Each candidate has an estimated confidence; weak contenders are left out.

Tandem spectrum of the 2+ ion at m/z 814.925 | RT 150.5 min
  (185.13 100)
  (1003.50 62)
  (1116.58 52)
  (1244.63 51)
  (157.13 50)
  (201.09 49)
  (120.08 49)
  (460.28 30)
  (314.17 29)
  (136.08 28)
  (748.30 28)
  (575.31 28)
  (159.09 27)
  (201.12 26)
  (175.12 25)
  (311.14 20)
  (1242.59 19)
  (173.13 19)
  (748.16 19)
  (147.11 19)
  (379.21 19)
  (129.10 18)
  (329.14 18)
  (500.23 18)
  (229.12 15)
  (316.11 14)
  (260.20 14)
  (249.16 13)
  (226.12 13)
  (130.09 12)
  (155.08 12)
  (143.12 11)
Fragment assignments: y1 +K = 147.11; y2 +L = 260.20; y4 +AE = 460.28; y10 = 1116.58; y12 +GA = 1244.63; b2 +IA = 185.13; b3 +E = 314.17; y1-H2O = 129.10; y1-NH3 = 130.09; a2 = 157.13; int. AE = 201.09; int. LD-CO = 201.12; int. LD = 229.12; int. DEA = 316.11; int. AEAG = 329.14
ID: IAEAGALDEALDAELK, confident, 99%
Modified residues: none
Bonds covered: 7 of 15
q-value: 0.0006
Measured neutral mass: 1627.835 Da

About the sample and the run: Sample conditions: organism: marine phytoplankton community (marine metagenome); material: seawater particulate biomass on GFF filter; setting: coastal Antarctic surface ocean, shipboard incubation; treatment: iron. The digestion used trypsin. Instrument of acquisition: Orbitrap Fusion.